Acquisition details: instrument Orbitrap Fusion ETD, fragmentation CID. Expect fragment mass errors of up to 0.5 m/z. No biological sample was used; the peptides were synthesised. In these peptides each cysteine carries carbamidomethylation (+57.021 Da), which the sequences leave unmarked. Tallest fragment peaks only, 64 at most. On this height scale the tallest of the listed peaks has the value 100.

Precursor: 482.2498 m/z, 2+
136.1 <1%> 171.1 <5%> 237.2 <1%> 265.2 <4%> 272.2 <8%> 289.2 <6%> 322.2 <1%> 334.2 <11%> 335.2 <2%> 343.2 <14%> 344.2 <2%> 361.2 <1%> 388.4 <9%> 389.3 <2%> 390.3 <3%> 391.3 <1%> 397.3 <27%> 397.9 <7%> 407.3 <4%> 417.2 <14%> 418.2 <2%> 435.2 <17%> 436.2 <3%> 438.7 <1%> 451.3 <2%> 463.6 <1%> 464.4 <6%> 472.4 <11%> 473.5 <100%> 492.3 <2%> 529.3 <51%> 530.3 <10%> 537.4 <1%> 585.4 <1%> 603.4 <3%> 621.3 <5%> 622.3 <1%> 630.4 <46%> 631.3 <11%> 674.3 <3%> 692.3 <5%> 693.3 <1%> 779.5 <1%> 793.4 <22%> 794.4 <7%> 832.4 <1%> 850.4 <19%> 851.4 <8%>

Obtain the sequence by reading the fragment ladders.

The precursor ion (m/z 482.2498, charge 2+) has a neutral mass of 962.485 Da.

y series, C-terminal residue first, counted from water plus a proton (19.018):
y2 272.2: +253.2 = a gap, perhaps P + R
y3 343.2: +71.0 = A
y4 472.4: +129.2 = E
y5 529.3: +56.9 = G
y6 630.4: +101.1 = T
y7 793.4: +163.0 = Y
y8 850.4: +57.0 = G
What remains between the final y ion and the whole peptide (MH+)? 113.1 = L/I

Here is the b series, read from the N-terminus and starting from a proton (1.007):
b2 171.1: +170.1 = a gap, perhaps A + V, or G + L/I
b3 334.2: +163.1 = Y
b4 435.2: +101.0 = T
b5 492.3: +57.1 = G
b6 621.3: +129.0 = E
b7 692.3: +71.0 = A
From the end of the b ladder to the whole peptide (MH+, less water): 253.2 = a gap, perhaps P + R

That gives LGYTGEA[253.2]; these steps do not settle the rest. L = Leu or Ile.

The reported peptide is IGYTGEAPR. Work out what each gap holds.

PR weighs 253.154, for the gap of 253.2.
Calculated mass 962.482 Da; observed 962.485 Da.

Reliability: 0.99
Peaks accounted for: 272.2 y2, 343.2 y3, 472.4 y4, 529.3 y5, 265.2 y5²⁺, 630.4 y6, 793.4 y7, 397.3 y7²⁺, 850.4 y8, 171.1 b2, 334.2 b3, 435.2 b4, 492.3 b5, 621.3 b6, 692.3 b7, 388.4 y7-H2O²⁺, 603.4 b6-H2O, 674.3 b7-H2O, 407.3 a4, 473.5 parent-H2O²⁺, 136.1 immonium Y, 436.2 b4 13C, 530.3 y5 13C, 622.3 b6 13C, 631.3 y6 13C, 693.3 b7 13C, 794.4 y7 13C, 851.4 y8 13C